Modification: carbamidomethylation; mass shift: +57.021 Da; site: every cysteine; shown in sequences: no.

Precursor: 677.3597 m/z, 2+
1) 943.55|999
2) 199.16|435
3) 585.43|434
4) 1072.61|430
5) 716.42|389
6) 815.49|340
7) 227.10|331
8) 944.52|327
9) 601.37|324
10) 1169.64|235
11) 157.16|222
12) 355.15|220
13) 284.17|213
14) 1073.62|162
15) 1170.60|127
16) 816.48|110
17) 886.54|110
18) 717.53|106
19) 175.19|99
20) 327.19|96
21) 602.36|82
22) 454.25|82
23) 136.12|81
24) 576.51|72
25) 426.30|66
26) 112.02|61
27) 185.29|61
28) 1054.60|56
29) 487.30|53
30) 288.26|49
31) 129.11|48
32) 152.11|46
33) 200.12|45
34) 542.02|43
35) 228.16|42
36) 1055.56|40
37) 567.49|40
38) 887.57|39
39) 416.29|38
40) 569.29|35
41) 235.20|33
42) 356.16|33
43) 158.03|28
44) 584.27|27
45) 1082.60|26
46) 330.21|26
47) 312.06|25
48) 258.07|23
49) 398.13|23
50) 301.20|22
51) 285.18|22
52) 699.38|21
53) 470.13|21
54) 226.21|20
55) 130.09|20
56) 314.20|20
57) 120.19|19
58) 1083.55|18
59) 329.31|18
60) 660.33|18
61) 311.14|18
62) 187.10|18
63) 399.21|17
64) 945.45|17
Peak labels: y(1) = 175.19, y(2) = 288.26, y(3) = 416.29, y(4) = 487.30, y(5) = 601.37, y(6) = 716.42, y(7) = 815.49, y(8) = 886.54, y(9) = 943.55, y(10) = 1072.61, y(11) = 1169.64, y(11)²⁺ = 585.43, b(2) = 185.29, y(5)-NH3 = 584.27, y(6)-NH3 = 699.38, y(10)-H2O = 1054.60, a(2) or y(1)-H2O = 157.16, y(5) isotope = 602.36, y(6) isotope = 717.53, y(7) isotope = 816.48, y(8) isotope = 887.57, y(9) isotope = 944.52, y(10) isotope = 1073.62, y(11) isotope = 1170.60
Shortlist:
  AIPEGAVDNAQLR: 0.99
Elemental formula: C57H96N18O20
Monoisotopic mass: 1352.7048 Da
Mass error: +0.0 ppm
Explained intensity: 66%
From protein: Ketol-acid reductoisomerase (NADP(+)) (ilvC, P58256)
Protein positions: 447-459
Taxon: Escherichia coli
Residues whose order the peaks leave open: A1-I2

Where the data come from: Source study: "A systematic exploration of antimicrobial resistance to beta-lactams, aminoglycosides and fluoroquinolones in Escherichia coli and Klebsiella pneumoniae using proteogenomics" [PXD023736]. Derived from Escherichia coli. Sample conditions: material: cell pellet; medium: Mueller-Hinton II broth; time: overnight culture. The peptides come from proteins digested with trypsin. Instrument and fragmentation method: Orbitrap Fusion Lumos, HCD. Fragment masses are of low resolution, good to about 0.5 m/z.